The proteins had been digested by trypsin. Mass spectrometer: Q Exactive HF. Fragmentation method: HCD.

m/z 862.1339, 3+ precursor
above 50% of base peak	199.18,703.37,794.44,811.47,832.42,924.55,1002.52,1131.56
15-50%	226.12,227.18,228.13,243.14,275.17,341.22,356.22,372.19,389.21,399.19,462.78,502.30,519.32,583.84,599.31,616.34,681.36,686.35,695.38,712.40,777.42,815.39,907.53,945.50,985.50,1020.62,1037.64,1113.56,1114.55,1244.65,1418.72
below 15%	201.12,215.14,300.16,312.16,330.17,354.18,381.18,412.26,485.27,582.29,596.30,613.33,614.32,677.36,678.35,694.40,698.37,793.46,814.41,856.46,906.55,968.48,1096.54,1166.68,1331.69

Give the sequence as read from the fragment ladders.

Charge 3+ and m/z 862.1339 put the neutral mass of the precursor at 2583.380 Da.

With water plus a proton (19.018) as the starting point, the y ladder from the C-terminus reads:
y2 275.17: +256.15 = a gap, perhaps K + Q
y3 389.21: +114.04 = N
y4 502.30: +113.09 = L/I
y5 616.34: +114.04 = N
y6 703.37: +87.03 = S
y7 832.42: +129.05 = E
y8 945.50: +113.08 = L/I
y9 1002.52: +57.02 = G
y10 1131.56: +129.04 = E
y11 1244.65: +113.09 = L/I
y12 1331.69: +87.04 = S
y13 1418.72: +87.03 = S
Step from the last y ion to MH+: 1165.67 = a gap (residues unknown)

b series (read from the N-terminus; start 1.007, a proton):
b2 227.18: +226.17 = perhaps L/I + L/I
b3 341.22: +114.04 = N
b4 412.26: +71.04 = A
b6 613.33: +201.07 = a gap, perhaps N + S
b7 712.40: +99.07 = V
b8 811.47: +99.07 = V
b9 924.55: +113.08 = L/I
b10 1037.64: +113.09 = L/I
b11 1166.68: +129.04 = E

Sequence with mass gaps: [226.17 Da]NA[201.07 Da]VVLLESSLEGLESNLN[256.15 Da]. Read L as L or I.

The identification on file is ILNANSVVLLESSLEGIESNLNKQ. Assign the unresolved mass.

226.17 = IL (calculated 226.168)
201.07 = NS (calculated 201.075)
256.15 = KQ (calculated 256.154)
Peptide mass: 2583.376 Da (calculated).

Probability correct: 99%
Fragment annotation: a2 = 199.18; SL internal = 201.12; b2 = 227.18; LN internal = 228.13; y4-NH3²⁺ = 243.14; y2 = 275.17; y5-NH3²⁺ = 300.16; LES-H2O internal = 312.16; LES internal = 330.17; b3 = 341.22; y3-NH3 = 372.19; y3 = 389.21; b4 = 412.26; y4-NH3 = 485.27; y4 = 502.30; b6-NH3 = 596.30; y5-NH3 = 599.31; b6 = 613.33; y11-NH3²⁺ = 614.32; y5 = 616.34; y6-NH3 = 686.35; b7-NH3 = 695.38; y6 = 703.37; b7 = 712.40; b8-H2O = 793.46; b8-NH3 = 794.44; b8 = 811.47; y7-H2O = 814.41; y7-NH3 = 815.39; y7 = 832.42; precursor-NH3³⁺ = 856.46; b9-H2O = 906.55; b9-NH3 = 907.53; b9 = 924.55; y8 = 945.50; y9-NH3 = 985.50; y9 = 1002.52; b10-NH3 = 1020.62; b10 = 1037.64; y10-H2O = 1113.56; y10-NH3 = 1114.55; y10 = 1131.56; b11 = 1166.68; y11 = 1244.65; y12 = 1331.69; y13 = 1418.72